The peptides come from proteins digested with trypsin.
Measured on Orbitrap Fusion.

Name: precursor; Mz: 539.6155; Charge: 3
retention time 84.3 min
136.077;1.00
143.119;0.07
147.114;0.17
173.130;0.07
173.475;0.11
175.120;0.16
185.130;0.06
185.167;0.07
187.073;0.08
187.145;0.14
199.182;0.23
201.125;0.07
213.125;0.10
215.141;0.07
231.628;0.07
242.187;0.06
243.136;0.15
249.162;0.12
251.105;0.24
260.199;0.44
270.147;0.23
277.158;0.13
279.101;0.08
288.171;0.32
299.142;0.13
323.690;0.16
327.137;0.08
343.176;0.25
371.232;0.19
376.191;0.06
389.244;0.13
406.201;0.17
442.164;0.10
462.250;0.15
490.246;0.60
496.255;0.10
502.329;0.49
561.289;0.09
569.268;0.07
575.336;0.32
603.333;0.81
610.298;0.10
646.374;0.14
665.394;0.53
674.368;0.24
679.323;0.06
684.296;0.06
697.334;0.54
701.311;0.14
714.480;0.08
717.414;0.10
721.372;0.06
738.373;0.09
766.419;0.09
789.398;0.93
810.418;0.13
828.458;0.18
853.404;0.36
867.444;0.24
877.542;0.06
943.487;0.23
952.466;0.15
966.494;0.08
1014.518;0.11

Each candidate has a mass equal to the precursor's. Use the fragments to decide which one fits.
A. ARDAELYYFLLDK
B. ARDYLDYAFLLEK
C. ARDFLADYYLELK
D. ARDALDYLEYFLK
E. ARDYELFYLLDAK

C. The b and y ions that match come to 2 for A, 4 for B, 14 for C, 4 for D and 2 for E.

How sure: firm
Peak labels:
| m/z | ion |
|---|---|
| 147.114 | y1 |
| 260.199 | y2 |
| 389.244 | y3 |
| 502.329 | y4 |
| 665.394 | y5 |
| 828.458 | y6 |
| 943.487 | y7 |
| 1014.518 | y8 |
| 343.176 | b3 |
| 490.246 | b4 |
| 603.333 | b5 |
| 674.368 | b6 |
| 789.398 | b7 |
| 952.466 | b8 |
| 242.187 | y2-H2O |
| 371.232 | y3-H2O |
| 462.250 | a4 |
| 575.336 | a5 |
| 646.374 | a6 |
| 185.130 | LA internal |
| 187.073 | AD internal |
| 215.141 | LE-CO internal |
| 243.136 | LE internal |
| 249.162 | YL-CO internal |
| 251.105 | DY-CO internal |
| 277.158 | YL internal |
| 279.101 | DY internal |
| 299.142 | YY-CO internal |
| 327.137 | YY internal |
| 376.191 | DFL internal |
| 406.201 | YLE internal |
| 442.164 | DYY internal |
| 569.268 | YYLE internal |
| 136.077 | imm. Y |